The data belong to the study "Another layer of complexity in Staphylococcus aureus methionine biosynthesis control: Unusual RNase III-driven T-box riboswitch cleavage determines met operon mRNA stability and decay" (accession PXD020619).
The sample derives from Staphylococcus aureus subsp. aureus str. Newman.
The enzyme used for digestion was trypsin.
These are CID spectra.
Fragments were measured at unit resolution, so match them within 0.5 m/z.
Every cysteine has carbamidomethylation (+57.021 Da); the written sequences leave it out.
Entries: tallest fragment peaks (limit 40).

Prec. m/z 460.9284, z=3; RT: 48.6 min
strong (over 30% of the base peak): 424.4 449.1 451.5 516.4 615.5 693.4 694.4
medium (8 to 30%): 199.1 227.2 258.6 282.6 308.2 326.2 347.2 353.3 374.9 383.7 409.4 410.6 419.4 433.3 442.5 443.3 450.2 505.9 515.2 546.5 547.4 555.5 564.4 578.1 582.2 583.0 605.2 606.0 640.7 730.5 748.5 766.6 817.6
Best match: AK(+8.01)ELNSDVYVVK(+8.01) (confident, 99%)
Molecular formula: C49[13C]12H101N11[15N]4O20 | Monoisotopic mass: 1379.7631 Da | Mass error: +0.2 ppm | Matched intensity: 43% | Backbone bonds with an ion: 5 of 11 | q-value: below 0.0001 | Precursor neutral mass: 1379.763 Da | Order not fixed by the main ion series: A1-N5, V10-K12
Interpreted peaks: 353.3 is y3, 516.4 is y4, 615.5 is y5, 308.2 is y5++, 730.5 is y6, 817.6 is y7, 409.4 is y7++, 564.4 is b5, 326.2 is b6++, 766.6 is b7, 383.7 is b7++, 546.5 is b5-H2O, 374.9 is b7-H2O++, 424.4 is b8-H2O++, 505.9 is b9-H2O++, 555.5 is b10-H2O++, 433.3 is b8++ or b4-NH3